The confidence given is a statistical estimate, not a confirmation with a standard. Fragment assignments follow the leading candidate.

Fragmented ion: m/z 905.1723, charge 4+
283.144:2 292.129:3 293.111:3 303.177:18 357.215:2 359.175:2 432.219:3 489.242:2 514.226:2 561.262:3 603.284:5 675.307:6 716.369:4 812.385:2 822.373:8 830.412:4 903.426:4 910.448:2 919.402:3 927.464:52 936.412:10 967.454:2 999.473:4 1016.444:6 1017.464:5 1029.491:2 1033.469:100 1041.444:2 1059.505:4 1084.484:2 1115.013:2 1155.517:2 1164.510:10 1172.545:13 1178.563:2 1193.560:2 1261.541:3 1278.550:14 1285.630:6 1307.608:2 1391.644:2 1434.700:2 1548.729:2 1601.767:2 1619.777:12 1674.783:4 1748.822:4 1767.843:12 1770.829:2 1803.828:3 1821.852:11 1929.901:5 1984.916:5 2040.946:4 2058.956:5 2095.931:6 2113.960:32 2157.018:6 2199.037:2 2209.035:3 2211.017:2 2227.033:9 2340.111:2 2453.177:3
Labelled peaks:
- y2+ +QR, 303.177
- y3+ +E, 432.219
- y4+ +E, 561.262
- y5+ +N, 675.307
- y6+ +F, 822.373
- y7+ +N, 936.412
- y8+ +P, 1033.469
- y9+ +M, 1164.510
- y10+ +N, 1278.550
- y11+ +L, 1391.644
- b5+, 514.226
- b8+ +NKF, 903.426
- b9+ +N, 1017.464
- b15+, 1674.783
- b16+ +F, 1821.852
- b17+ +Y, 1984.916
- b18+ +E, 2113.960
- b19+ +I, 2227.033
- b20+ +L, 2340.111
- y8-NH3+, 1016.444
- b9-H2O+, 999.473
- b16-H2O+, 1803.828
- b18-H2O+, 2095.931
- b19-H2O+, 2209.035
- a19+, 2199.037
- internal YE, 293.111
- internal LNM, 359.175
Proposed peptide: ADAQQNKFNKDQQSAFYEILNMPNFNEEQR
Assignment confidence: 0.75
Precursor neutral mass: 3616.660 Da

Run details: Sample species: Saccharomyces cerevisiae. Experimental condition: material: cell lysate; extract: GFP-Trap immunoprecipitate. The enzyme used for digestion was trypsin. The measurements were made on Q Exactive HF. Processing: isotope clusters collapsed and converted to charge 1; other peaks left as measured.